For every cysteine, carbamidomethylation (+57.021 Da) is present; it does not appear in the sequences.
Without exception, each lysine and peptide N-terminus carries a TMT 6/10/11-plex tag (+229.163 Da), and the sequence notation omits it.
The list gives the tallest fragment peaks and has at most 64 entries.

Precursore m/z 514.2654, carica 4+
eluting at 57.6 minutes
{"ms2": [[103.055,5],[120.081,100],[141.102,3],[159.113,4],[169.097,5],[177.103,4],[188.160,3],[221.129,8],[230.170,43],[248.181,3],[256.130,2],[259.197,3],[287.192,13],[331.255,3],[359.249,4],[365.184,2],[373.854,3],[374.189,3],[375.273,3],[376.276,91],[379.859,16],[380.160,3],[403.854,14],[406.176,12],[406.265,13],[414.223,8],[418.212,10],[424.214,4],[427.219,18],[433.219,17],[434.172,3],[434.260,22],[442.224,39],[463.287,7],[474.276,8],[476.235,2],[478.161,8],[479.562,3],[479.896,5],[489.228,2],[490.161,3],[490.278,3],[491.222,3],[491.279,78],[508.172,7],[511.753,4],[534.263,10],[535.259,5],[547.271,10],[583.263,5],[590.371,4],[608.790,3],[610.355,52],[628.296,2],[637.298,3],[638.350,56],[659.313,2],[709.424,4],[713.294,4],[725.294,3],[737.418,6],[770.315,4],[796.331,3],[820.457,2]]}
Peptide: GFGFVTFADPASVDK with a potassium ion in place of a proton (+37.956 Da) (unlocalised)
Posterior probability: 90%
From protein: RNA-binding protein Musashi homolog 2 (Msi2, Q920Q6)
Residues: 63-77
Taxon: Mus musculus
Assignments: 376.28: y1 +K, 590.37: y3 +VD, 535.26: y8^2+, 608.79: y9^2+ +F, 659.31: y10^2+ +T, 287.19: b1 +G, 434.26: b2 +F, 491.28: b3 +G, 638.35: b4 +F, 737.42: b5 +V, 359.25: y1-NH3, 474.28: y2-NH3, 820.46: b6-H2O, 259.20: a1, 406.27: a2, 463.29: a3, 610.36: a4, 709.42: a5, 141.10: internal PA-CO, 169.10: internal PA, 256.13: internal PAS, 120.08: imm(F), 230.17: whole tag

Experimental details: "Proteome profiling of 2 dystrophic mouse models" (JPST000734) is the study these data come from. The sample was sourced from Mus musculus. Cleaved with trypsin. Note that the data were acquired on Q Exactive with HCD fragmentation.